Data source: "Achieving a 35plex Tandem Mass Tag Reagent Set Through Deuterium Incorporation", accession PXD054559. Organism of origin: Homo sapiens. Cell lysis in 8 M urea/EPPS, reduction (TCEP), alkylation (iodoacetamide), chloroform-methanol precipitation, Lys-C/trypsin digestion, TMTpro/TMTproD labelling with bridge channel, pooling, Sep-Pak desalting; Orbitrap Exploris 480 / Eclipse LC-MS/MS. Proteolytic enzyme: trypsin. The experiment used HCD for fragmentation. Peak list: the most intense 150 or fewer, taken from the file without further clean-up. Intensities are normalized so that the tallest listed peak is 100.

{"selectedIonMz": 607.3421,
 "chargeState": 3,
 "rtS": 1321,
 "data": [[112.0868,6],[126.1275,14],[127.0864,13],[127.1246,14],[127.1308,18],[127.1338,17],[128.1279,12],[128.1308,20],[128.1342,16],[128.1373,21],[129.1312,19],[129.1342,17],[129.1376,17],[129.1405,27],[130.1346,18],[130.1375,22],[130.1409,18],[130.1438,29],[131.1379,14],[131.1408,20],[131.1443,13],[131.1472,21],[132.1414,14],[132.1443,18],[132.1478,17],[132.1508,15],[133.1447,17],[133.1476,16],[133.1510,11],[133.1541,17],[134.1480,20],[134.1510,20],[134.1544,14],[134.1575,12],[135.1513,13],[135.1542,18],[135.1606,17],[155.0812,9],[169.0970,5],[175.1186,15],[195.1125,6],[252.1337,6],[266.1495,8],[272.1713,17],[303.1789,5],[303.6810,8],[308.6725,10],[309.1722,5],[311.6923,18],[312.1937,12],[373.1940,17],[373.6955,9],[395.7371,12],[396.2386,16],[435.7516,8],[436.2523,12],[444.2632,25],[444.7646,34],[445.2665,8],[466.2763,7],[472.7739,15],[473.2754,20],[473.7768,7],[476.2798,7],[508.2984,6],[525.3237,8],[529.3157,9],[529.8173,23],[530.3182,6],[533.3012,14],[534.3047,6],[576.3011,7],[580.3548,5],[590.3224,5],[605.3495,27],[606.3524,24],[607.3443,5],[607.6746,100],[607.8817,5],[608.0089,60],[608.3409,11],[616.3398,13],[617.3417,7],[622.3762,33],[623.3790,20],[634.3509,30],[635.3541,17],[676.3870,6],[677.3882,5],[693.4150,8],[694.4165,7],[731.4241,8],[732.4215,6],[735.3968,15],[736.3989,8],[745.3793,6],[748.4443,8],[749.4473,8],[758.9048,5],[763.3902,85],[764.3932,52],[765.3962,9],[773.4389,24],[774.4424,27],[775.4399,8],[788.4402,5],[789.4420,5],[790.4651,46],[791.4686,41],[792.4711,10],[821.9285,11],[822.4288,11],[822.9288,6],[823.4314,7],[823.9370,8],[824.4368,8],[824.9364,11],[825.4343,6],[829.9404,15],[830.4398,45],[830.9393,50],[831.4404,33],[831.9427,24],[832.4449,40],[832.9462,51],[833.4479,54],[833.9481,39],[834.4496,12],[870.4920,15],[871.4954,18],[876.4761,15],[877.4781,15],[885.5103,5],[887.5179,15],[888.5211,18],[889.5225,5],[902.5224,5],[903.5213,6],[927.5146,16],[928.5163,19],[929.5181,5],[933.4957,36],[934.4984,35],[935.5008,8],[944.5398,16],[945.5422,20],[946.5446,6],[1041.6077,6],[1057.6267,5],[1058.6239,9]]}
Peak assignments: {"175.1186": "y1+", "272.1713": "y2+", "525.3237": "y4+", "622.3762": "y5+", "311.6923": "y5++", "693.4150": "y6+", "790.4651": "y7+", "395.7371": "y7++", "887.5179": "y8+", "444.2632": "y8++", "944.5398": "y9+", "472.7739": "y9++", "1057.6267": "y10+", "529.3157": "y10++", "476.2798": "b3+", "533.3012": "b4+", "634.3509": "b5+", "763.3902": "b6+", "876.4761": "b7+", "933.4957": "b8+", "508.2984": "y4-NH3+", "605.3495": "y5-NH3+", "303.1789": "y5-NH3++", "676.3870": "y6-NH3+", "773.4389": "y7-NH3+", "870.4920": "y8-NH3+", "435.7516": "y8-NH3++", "927.5146": "y9-NH3+", "616.3398": "b5-H2O+", "745.3793": "b6-H2O+", "606.3524": "a5+", "735.3968": "a6+", "607.3443": "parent+++", "127.0864": "GP-CO internal", "155.0812": "GP internal", "169.0970": "PA internal", "195.1125": "PP internal", "252.1337": "GPP internal", "266.1495": "PPA internal", "112.0868": "Imm-R-NH3", "126.1275": "reporter", "127.1246": "reporter", "127.1308": "reporter", "127.1338": "reporter", "128.1279": "reporter", "128.1308": "reporter", "128.1342": "reporter", "128.1373": "reporter", "129.1312": "reporter", "129.1342": "reporter", "129.1376": "reporter", "129.1405": "reporter", "130.1346": "reporter", "130.1375": "reporter", "130.1409": "reporter", "130.1438": "reporter", "131.1379": "reporter", "131.1408": "reporter", "131.1443": "reporter", "131.1472": "reporter", "132.1414": "reporter", "132.1443": "reporter", "132.1478": "reporter", "132.1508": "reporter", "133.1447": "reporter", "133.1476": "reporter", "133.1510": "reporter", "133.1541": "reporter", "134.1480": "reporter", "134.1510": "reporter", "134.1544": "reporter", "134.1575": "reporter", "135.1513": "reporter", "135.1542": "reporter", "135.1606": "reporter", "312.1937": "y5++ isotope", "534.3047": "b4+ isotope", "617.3417": "b5-H2O+ isotope", "623.3790": "y5+ isotope", "635.3541": "b5+ isotope", "677.3882": "y6-NH3+ isotope", "736.3989": "a6+ isotope", "764.3932": "b6+ isotope", "765.3962": "b6+ 2nd isotope", "791.4686": "y7+ isotope", "792.4711": "y7+ 2nd isotope", "877.4781": "b7+ isotope", "934.4984": "b8+ isotope", "935.5008": "b8+ 2nd isotope"}
Proposed peptide: [TMTpro]-GGGGTELGPPAPPRPR (very strong)
Modified residues: a TMTpro tag on the N-terminus; Molecular formula: C73[13C]7H131N23[15N]2O23; Matched intensity: 60%; Bond coverage: 12 of 15; From protein: 7SK snRNA methylphosphate capping enzyme (MEPCE, Q7L2J0); Position in protein: 118-133; Species: Homo sapiens